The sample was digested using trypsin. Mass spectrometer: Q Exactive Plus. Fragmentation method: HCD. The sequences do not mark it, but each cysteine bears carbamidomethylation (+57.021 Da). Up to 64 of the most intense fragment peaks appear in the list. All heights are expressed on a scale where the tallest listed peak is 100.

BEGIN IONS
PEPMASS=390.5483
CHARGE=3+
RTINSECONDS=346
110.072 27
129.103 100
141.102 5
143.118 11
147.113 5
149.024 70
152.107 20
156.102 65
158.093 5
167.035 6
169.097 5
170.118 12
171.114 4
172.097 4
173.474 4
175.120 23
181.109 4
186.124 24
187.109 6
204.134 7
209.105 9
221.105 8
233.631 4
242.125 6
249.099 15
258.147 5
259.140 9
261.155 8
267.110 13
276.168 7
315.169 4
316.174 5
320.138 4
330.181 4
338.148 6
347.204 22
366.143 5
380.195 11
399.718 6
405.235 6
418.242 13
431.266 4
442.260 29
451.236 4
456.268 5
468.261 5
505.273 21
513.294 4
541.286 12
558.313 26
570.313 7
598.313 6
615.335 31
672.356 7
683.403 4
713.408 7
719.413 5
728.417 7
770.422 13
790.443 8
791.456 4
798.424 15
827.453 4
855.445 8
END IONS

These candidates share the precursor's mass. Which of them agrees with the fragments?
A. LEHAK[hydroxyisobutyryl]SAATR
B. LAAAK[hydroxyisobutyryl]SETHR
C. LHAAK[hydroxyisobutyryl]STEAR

Answer: A (LEHAK[hydroxyisobutyryl]SAATR).

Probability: 90%
Interpreted peaks: 110.072 (immonium H), 175.120 (y1), 347.204 (y3), 505.273 (y5), 418.242 (y4), 380.195 (b3), 259.140 (y2-NH3), 790.443 (y7), 276.168 (y2), 719.413 (y6), 158.093 (y1-NH3), 451.236 (b4), 330.181 (y3-NH3)